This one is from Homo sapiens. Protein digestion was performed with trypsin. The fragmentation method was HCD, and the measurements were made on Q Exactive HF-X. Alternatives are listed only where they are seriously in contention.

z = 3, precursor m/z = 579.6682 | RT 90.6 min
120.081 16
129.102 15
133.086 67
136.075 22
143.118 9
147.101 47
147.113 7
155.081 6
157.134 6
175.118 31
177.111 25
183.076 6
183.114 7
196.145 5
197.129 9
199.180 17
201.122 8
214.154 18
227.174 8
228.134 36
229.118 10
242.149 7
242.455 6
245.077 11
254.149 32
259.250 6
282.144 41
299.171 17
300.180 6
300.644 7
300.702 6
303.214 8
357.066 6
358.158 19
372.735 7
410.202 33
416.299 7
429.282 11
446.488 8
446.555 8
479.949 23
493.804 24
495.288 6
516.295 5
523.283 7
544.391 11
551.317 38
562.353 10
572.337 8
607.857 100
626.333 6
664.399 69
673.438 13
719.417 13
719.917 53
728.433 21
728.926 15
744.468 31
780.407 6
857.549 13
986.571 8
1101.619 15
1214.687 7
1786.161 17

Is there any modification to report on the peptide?
Yes: cyclisation to pyroglutamate on the N-terminus.

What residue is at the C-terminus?
R (arginine).

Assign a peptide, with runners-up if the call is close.
(-17.03)-QAVQILDELAEKLKR (prob. 99%)

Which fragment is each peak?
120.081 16 ?
129.102 15 ?
133.086 67 ?
136.075 22 ?
143.118 9 ?
147.101 47 ?
147.113 7 ?
155.081 6 a2
157.134 6 ?
175.118 31 y1
177.111 25 ?
183.076 6 b2
183.114 7 ?
196.145 5 ?
197.129 9 ?
199.180 17 internal IL-CO
201.122 8 internal LD-CO
214.154 18 internal QI-CO
227.174 8 internal IL
228.134 36 internal VQ
229.118 10 internal LD
242.149 7 internal QI
242.455 6 ?
245.077 11 internal DE
254.149 32 a3
259.250 6 ?
282.144 41 b3
299.171 17 internal AVQ
300.180 6 ?
300.644 7 ?
300.702 6 ?
303.214 8 y2
357.066 6 ?
358.158 19 internal LDE
372.735 7 y6++
410.202 33 b4
416.299 7 y3
429.282 11 y7++
446.488 8 ?
446.555 8 ?
479.949 23 ?
493.804 24 y8++
495.288 6 a5
516.295 5 ?
523.283 7 b5
544.391 11 y4
551.317 38 y9++
562.353 10 ?
572.337 8 ?
607.857 100 y10++
626.333 6 ?
664.399 69 y11++
673.438 13 y5
719.417 13 y12-H2O++
719.917 53 y12-NH3++
728.433 21 y12++
728.926 15 ?
744.468 31 y6
780.407 6 ?
857.549 13 y7
986.571 8 ?
1101.619 15 y9
1214.687 7 y10
1786.161 17 ?

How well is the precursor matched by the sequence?
The computed m/z is 579.6684; the error is therefore -0.3 ppm.